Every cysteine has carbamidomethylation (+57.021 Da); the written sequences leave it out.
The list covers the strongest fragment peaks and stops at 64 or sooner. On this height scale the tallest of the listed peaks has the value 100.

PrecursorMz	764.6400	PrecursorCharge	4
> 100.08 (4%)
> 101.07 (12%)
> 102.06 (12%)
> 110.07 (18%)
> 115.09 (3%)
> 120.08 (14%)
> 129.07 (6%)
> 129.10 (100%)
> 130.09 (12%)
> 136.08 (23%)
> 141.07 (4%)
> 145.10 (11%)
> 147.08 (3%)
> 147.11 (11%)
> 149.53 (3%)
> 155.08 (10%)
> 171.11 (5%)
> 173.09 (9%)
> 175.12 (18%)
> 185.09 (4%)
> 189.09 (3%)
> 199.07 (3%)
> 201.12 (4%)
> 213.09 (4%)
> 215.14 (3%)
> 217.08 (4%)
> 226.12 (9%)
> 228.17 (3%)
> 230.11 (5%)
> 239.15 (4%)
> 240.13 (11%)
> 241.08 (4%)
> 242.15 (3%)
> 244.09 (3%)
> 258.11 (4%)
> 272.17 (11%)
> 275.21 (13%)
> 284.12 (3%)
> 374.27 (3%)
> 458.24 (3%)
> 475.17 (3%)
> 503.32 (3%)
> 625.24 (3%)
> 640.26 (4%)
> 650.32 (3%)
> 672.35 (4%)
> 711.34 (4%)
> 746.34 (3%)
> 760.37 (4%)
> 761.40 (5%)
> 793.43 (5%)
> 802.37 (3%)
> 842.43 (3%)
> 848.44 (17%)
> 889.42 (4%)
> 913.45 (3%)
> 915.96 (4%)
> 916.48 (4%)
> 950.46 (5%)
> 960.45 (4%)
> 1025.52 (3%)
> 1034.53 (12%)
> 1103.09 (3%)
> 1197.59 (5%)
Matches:
* ATEKELKDQLSEQ[+0.9840]TQKYSVSEEEVKK	low
* ATEKELKDQLSEQTQ[+0.9840]KYSVSEEEVKK	low
From protein: Uveal autoantigen with coiled-coil domains and ankyrin repeats (UACA, Q9BZF9)
Fragment annotation for the first candidate: 101.07 is immonium Q | 102.06 is immonium E | 129.10 is y1-18 | 130.09 is y1-17 | 136.08 is immonium Y | 145.10 is a2 | 147.11 is y1 | 155.08 is b2-18 | 173.09 is b2 | 275.21 is y2 | 284.12 is b3-18 | 374.27 is y3 | 458.24 is b8^2 | 475.17 is internal SEEE | 503.32 is y4 | 672.35 is b6 | 760.37 is precursor-17^4 | 761.40 is y6 | 842.43 is y14^2 | 848.44 is y7 | 950.46 is y16^2 | 1025.52 is b9-18 | 1034.53 is y9 | 1197.59 is y10

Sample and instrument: The sample was sourced from Homo sapiens. The digestion used trypsin. Method used for fragmentation: HCD.